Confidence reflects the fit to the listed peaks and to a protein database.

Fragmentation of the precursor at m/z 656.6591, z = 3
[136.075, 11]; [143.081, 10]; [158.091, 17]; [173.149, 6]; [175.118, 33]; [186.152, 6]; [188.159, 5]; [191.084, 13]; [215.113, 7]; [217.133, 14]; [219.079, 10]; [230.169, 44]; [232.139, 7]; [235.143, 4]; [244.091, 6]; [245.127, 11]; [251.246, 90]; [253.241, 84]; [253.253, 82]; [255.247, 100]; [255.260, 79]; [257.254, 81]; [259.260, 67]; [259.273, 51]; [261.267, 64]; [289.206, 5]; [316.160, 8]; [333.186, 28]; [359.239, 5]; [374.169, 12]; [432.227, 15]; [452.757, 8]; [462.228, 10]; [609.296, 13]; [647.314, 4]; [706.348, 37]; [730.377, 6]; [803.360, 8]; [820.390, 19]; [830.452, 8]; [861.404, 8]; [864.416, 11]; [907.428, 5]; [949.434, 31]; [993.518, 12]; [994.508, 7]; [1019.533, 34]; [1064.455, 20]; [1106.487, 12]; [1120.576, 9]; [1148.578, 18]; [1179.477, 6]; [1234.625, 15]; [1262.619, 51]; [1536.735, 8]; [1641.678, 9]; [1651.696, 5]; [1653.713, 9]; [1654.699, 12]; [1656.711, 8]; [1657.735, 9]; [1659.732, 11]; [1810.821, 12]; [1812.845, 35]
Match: [+229.1629]-SDK[+229.1629]DDENPFETGR
Confidence: 99%
Formula: C77[13C]8H132N20[15N]2O31
Theoretical neutral mass: 1966.9638 Da
Matched intensity: 32%
Bonds covered: 11 of 12
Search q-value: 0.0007
Taxon: Mytilus galloprovincialis
Order taken from the database: S1-D2
Interpreted peaks: 175.118 is y1; 232.139 is y2; 333.186 is y3; 462.228 is y4; 609.296 is y5; 706.348 is y6; 820.390 is y7; 949.434 is y8; 1064.455 is y9; 1179.477 is y10; 1536.735 is y11; 432.227 is b2; 452.757 is b4 2+; 1019.533 is b5; 1148.578 is b6; 1262.619 is b7; 158.091 is y1-NH3; 215.113 is y2-NH3; 316.160 is y3-NH3; 803.360 is y7-NH3; 289.206 is a1; 1120.576 is a6; 1234.625 is a7; 374.169 is internal-PFE; 230.169 is tag ion

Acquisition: Species: Mytilus galloprovincialis. Proteins were digested with trypsin. Instrument of acquisition: LTQ Orbitrap Elite.